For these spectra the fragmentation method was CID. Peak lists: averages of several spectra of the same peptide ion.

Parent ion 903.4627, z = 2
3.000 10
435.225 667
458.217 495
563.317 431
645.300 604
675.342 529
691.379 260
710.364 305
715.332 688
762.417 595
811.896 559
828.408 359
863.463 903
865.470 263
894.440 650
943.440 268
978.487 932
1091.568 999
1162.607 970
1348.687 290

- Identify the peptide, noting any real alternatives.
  {"ALSDAWALDTAQKPYR": 0.99}

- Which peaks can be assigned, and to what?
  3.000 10 unassigned
435.225 667 y3
458.217 495 b5
563.317 431 y4
645.300 604 unassigned
675.342 529 unassigned
691.379 260 y5
710.364 305 y12++
715.332 688 b7
762.417 595 y6
811.896 559 unassigned
828.408 359 b8
863.463 903 y7
865.470 263 unassigned
894.440 650 prec-H2O++
943.440 268 b9
978.487 932 y8
1091.568 999 y9
1162.607 970 y10
1348.687 290 y11

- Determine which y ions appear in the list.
  y3, y4, y5, y6, y7, y8, y9, y10, y11 and y12.